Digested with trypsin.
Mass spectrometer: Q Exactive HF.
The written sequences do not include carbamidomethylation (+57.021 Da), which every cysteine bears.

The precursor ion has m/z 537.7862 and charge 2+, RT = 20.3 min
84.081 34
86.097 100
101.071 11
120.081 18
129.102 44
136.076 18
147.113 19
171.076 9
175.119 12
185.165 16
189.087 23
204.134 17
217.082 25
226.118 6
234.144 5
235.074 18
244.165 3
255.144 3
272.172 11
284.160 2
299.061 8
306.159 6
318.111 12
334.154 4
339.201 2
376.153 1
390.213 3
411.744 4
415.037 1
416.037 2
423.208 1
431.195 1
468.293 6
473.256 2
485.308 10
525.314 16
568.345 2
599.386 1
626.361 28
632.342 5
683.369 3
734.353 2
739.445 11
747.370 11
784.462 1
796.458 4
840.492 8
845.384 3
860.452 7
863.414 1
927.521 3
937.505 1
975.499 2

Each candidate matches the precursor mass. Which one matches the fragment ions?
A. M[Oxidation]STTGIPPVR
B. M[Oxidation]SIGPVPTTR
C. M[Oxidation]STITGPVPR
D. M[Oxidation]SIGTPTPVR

C, which is M[Oxidation]STITGPVPR. Matched b and y ions per candidate: 6 for A, 4 for B, 9 for C and 4 for D.

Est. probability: 99%
Fragment ions: 86.10 (immonium L/I) | 171.08 (b2-CH4SO) | 175.12 (y1) | 189.09 (internal ST) | 235.07 (b2) | 255.14 (y2-NH3) | 272.17 (y2) | 318.11 (b3-H2O) | 411.74 (y8-H2O^2) | 431.20 (b4-H2O) | 468.29 (y4) | 525.31 (y5) | 626.36 (y6) | 739.45 (y7) | 840.49 (y8) | 927.52 (y9)